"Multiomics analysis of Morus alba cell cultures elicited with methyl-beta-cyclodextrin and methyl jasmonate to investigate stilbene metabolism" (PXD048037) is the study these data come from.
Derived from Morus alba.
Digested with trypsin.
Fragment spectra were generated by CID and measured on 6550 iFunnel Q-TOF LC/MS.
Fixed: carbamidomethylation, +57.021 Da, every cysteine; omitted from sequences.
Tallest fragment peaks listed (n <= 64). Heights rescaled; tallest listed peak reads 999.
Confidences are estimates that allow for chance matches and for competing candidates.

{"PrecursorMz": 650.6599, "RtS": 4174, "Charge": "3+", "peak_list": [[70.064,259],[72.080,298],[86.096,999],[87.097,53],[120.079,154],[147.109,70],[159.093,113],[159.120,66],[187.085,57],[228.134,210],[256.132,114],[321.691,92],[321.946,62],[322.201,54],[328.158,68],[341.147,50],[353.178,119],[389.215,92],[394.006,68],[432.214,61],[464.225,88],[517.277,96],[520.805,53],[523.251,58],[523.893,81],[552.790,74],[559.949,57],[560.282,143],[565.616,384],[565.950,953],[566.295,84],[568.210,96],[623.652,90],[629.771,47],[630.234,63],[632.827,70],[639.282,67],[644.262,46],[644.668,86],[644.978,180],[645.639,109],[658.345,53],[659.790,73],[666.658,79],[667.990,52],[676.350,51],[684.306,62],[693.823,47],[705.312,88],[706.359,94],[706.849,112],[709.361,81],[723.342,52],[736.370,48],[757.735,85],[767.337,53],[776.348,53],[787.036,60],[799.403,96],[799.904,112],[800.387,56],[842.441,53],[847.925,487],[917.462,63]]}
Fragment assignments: y3 = 389.215, y5^2 = 328.158, y10^2 = 632.827, y11^2 = 706.359, y12^2 = 799.403, y13^2 = 847.925, y13^3 = 565.616, b2 = 256.132, b3 = 353.178, b6 = 842.441, a2 = 228.134, prec-17^3 = 644.978, int(PEN) = 341.147, imm(P) = 70.064, imm(L/I) = 86.096, imm(F) = 120.079, imm(W) = 159.093, y12^2 iso1 = 799.904
Proposed sequence: [+27.9949]-NLPWFRPENLEHNQK, 75% or none of these, 25%
Measured neutral mass: 1948.958 Da